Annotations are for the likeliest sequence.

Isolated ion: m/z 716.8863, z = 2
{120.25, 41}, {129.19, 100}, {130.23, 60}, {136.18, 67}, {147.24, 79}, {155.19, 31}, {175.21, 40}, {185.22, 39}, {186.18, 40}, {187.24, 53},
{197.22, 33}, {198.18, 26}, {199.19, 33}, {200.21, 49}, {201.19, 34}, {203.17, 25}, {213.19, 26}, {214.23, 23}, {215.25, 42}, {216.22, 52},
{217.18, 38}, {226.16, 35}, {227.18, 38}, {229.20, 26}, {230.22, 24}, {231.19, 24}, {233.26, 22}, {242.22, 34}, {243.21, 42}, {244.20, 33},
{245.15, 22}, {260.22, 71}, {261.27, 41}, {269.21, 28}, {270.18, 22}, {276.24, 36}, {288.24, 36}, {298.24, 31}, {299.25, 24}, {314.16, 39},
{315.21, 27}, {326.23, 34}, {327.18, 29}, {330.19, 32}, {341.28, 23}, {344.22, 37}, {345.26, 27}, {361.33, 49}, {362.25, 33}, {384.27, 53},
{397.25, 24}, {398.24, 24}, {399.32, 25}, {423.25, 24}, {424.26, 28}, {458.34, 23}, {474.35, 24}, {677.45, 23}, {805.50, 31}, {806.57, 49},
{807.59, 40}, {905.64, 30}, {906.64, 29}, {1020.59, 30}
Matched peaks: 147.24 is y1 | 260.22 is y2 | 361.33 is y3 | 474.35 is y4 | 805.50 is y7 | 129.19 is b2 | 200.21 is b3 | 314.16 is b4 | 242.22 is y2-H2O | 397.25 is b5-H2O | 398.24 is b5-NH3
Leading candidate: AGANTNVETTLTLK
Match confidence: high, 99%
Could also be: n/a
Modifications: none
Formula: C60H105N17O23
Theoretical neutral mass: 1431.7569 Da
Explained intensity: 23%
Bond coverage: 8 of 13
Observed mass: 1431.758 Da
Peptide ends: one end was not made by the enzyme

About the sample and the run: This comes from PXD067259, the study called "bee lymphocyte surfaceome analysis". Sample species: Apis mellifera. Experimental condition: material: hemocytes; extract: cell-surface tryptic shaving peptides. Enzyme used for proteolysis: trypsin. Fragmentation by HCD; spectra measured on Orbitrap Exploris 240. Fragment tolerance: 0.5 m/z.